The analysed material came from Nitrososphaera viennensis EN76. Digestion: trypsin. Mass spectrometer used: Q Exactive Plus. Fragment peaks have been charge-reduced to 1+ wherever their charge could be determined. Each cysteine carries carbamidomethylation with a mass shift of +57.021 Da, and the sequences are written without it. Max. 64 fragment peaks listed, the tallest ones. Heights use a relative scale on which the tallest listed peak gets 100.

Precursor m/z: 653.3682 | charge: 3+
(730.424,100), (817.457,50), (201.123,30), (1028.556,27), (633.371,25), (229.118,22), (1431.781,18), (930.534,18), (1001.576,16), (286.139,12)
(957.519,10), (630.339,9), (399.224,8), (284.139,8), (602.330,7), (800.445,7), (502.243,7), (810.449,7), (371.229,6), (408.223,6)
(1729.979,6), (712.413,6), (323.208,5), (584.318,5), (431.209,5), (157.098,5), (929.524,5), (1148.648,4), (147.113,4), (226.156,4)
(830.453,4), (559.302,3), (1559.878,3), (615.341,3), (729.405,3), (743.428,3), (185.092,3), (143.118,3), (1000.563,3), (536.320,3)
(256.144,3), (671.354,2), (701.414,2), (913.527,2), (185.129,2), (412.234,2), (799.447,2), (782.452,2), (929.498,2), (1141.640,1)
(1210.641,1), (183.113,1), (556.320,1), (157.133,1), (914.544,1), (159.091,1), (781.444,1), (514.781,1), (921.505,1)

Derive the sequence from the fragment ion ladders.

Precursor: m/z 653.3682; charge: 3+; neutral mass: 1957.083 Da.

y ions: C-terminus first, starting mass water plus a proton (19.018):
y1 147.113: +128.095 = K
y? 408.223: +261.110 = possibly F + N (order not shown)
y? 536.320: +128.097 = K
y? 633.371: +97.051 = P
y? 730.424: +97.053 = P
y? 817.457: +87.033 = S
y? 930.534: +113.077 = L/I
y? 1001.576: +71.042 = A
y? 1148.648: +147.072 = F
y? 1431.781: +283.133 = possibly P + W (order not shown)
y? 1559.878: +128.097 = K
y? 1729.979: +170.101 = possibly A + V, or G + L/I (order not shown)
Step from the last y ion to MH+: 228.11 = possibly D + L/I, or E + V, or M + P (order not shown)

b ions, from the N-terminus, starting at a proton (1.007):
b2 229.118: +228.111 = possibly D + L/I, or E + V, or M + P (order not shown)
b3 286.139: +57.021 = G
b4 399.224: +113.085 = L/I
b? 810.449: +411.225 = a gap, not read here
b? 957.519: +147.070 = F
b? 1028.556: +71.037 = A
b? 1141.640: +113.084 = L/I

So far the sequence reads {228.111}GLK{283.133}FALSPPK{261.110}K, with masses in place of the unread parts. L stands for leucine or isoleucine, which have the same mass.

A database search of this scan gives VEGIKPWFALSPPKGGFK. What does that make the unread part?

Gap 228.111 -> VE (228.111)
Gap 283.133 -> PW (283.132)
Gap 261.110 -> GGF (261.111)
The whole peptide comes to 1957.083 Da, against 1957.083 measured.

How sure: 0.99
Marked peaks:
147.113 → y1
157.098 → int. SP-CO
157.133 → int. AL-CO
159.091 → immonium W
185.092 → int. SP
185.129 → int. AL
201.123 → a2
226.156 → int. KP
229.118 → b2
256.144 → int. PW-CO
284.139 → int. PW
286.139 → b3
323.208 → int. PPK
371.229 → a4
399.224 → b4
408.223 → y4
412.234 → int. KPW
431.209 → int. PWF
502.243 → int. PWFA
514.781 → b9^2
536.320 → y5
559.302 → int. KPWF
584.318 → int. PPKGGF
633.371 → y6
730.424 → y7
782.452 → a7
799.447 → y8-H2O
810.449 → b7
817.457 → y8
921.505 → y17-NH3^2
929.524 → a8
930.534 → y9
957.519 → b8
1000.563 → a9
1001.576 → y10
1028.556 → b9
1141.640 → b10
1148.648 → y11
1431.781 → y13
1559.878 → y14
1729.979 → y16